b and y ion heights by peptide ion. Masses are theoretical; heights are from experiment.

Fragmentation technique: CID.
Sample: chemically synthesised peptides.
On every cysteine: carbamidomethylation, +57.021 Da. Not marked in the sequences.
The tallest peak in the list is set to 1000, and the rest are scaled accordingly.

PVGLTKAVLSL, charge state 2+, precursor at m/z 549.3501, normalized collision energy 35
197.128 123 b2,
219.134 308 y2,
254.150 123 b3,
367.234 169 b4,
383.745 31 b8²⁺,
431.286 15 y4,
440.287 200 b9²⁺,
451.289 31 y9²⁺,
468.282 185 b5,
483.803 1000 b10²⁺,
500.824 77 y10²⁺,
596.377 31 b6,
630.419 138 y6,
667.414 108 b7,
731.466 215 y7,
766.482 231 b8,
844.550 77 y8,
879.566 415 b9,
901.572 508 y9,
966.598 108 b10,
1000.640 46 y10

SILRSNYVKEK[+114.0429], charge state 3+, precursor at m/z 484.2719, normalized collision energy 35
201.123 60 b2,
309.184 10 y4²⁺,
390.716 10 y5²⁺,
417.727 50 b7²⁺,
467.261 30 b8²⁺,
518.293 90 y3,
569.304 50 y8²⁺,
595.830 20 b10²⁺,
617.362 100 y4,
625.846 1000 y9²⁺,
671.383 20 b6,
834.447 30 b7

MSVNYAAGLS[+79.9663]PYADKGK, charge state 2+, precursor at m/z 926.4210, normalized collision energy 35
332.229 180 y3,
432.191 40 b4,
447.256 140 y4,
473.208 20 y8²⁺,
518.293 150 y5,
593.779 20 y11²⁺,
595.254 90 b5,
629.297 30 y12²⁺,
666.292 50 b6,
681.357 70 y6,
710.829 70 y13²⁺,
737.329 150 b7,
767.851 230 y14²⁺,
778.409 1000 y7,
794.350 80 b8,
817.385 190 y15²⁺,
824.857 20 b15²⁺,
853.368 80 b16²⁺,
860.901 130 y16²⁺,
907.434 110 b9,
945.408 180 y8,
1058.492 70 y9,
1074.433 40 b10,
1115.513 380 y10,
1186.550 270 y11,
1257.588 180 y12,
1334.549 20 b12,
1405.586 40 b13,
1420.651 50 y13,
1520.613 110 b14,
1534.694 20 y14,
1648.708 30 b15,
1705.729 20 b16

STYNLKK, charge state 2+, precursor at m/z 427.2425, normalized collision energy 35
147.113 140 y1,
189.087 220 b2,
251.671 10 y4²⁺,
275.208 50 y2,
333.203 230 y5²⁺,
352.150 20 b3,
354.190 10 b6²⁺,
383.727 330 y6²⁺,
388.292 80 y3,
466.193 40 b4,
502.335 230 y4,
579.277 170 b5,
665.398 1000 y5,
707.372 50 b6,
766.446 40 y6

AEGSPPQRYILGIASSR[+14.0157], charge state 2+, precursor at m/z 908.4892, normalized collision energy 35
415.758 10 y8²⁺,
434.236 40 y4,
497.290 10 y9²⁺,
547.320 30 y5,
575.341 10 y10²⁺,
604.341 50 y6,
635.333 20 b12²⁺,
667.305 10 b7,
687.896 10 y12²⁺,
691.875 10 b13²⁺,
717.425 60 y7,
727.394 240 b14²⁺,
736.423 140 y13²⁺,
770.910 50 b15²⁺,
779.939 30 y14²⁺,
808.449 1000 y15²⁺,
814.426 10 b16²⁺,
823.406 40 b8,
830.509 50 y8,
872.971 40 y16²⁺,
986.469 20 b9,
993.573 110 y9,
1099.553 50 b10,
1212.637 80 b11,
1269.659 40 b12,
1382.743 70 b13,
1453.780 30 b14,
1540.812 30 b15,
1627.844 70 b16

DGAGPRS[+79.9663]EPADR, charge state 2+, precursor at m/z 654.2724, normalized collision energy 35
455.693 20 y7²⁺,
458.236 270 y4,
504.219 20 y8²⁺,
509.703 20 b10²⁺,
532.730 110 y9²⁺,
554.268 20 b6,
568.248 90 y10²⁺,
587.278 120 y5,
596.759 1000 y11²⁺,
721.266 20 b7,
850.309 30 b8,
1018.399 30 b10,
1133.426 60 b11

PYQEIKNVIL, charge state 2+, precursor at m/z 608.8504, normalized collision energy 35
245.186 120 y2,
261.123 70 b2,
293.700 10 y5²⁺,
389.182 180 b3,
414.763 10 y7²⁺,
437.227 30 b7²⁺,
458.297 20 y4,
478.792 140 y8²⁺,
486.761 520 b8²⁺,
518.225 240 b4,
543.303 760 b9²⁺,
560.324 10 y9²⁺,
586.392 150 y5,
631.309 1000 b5,
699.476 130 y6,
759.404 50 b6,
828.519 80 y7,
873.446 40 b7,
956.578 120 y8,
972.515 460 b8,
1085.599 60 b9,
1119.641 10 y9

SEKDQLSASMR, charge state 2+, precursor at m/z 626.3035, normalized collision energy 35
217.082 10 b2,
306.159 30 y2,
345.177 20 b3,
393.191 90 y3,
460.204 160 b4,
464.229 120 y4,
518.266 1000 y9²⁺,
551.261 510 y5,
582.788 50 y10²⁺,
588.262 90 b5,
664.345 240 y6,
701.346 150 b6,
788.378 30 b7,
792.403 310 y7,
859.416 40 b8,
907.430 570 y8,
946.448 10 b9,
1035.525 70 y9,
1077.488 30 b10

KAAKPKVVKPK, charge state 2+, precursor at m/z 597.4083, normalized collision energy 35
200.139 50 b2,
244.166 320 y2,
271.176 50 b3,
372.261 60 y3,
398.276 40 y7²⁺,
399.271 260 b4,
471.329 40 y4,
475.829 200 b9²⁺,
496.324 20 b5,
497.842 160 y9²⁺,
524.355 400 b10²⁺,
533.361 1000 y10²⁺,
570.397 100 y5,
624.419 40 b6,
698.492 50 y6,
723.488 90 b7,
795.545 720 y7,
822.556 300 b8,
923.640 70 y8,
950.651 890 b9,
994.677 60 y9,
1065.714 120 y10

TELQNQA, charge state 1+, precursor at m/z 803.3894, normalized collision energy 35
231.098 10 b2,
332.156 140 y3,
344.182 50 b3,
460.215 130 y4,
472.240 140 b4,
573.299 490 y5,
586.283 370 b5,
714.342 1000 b6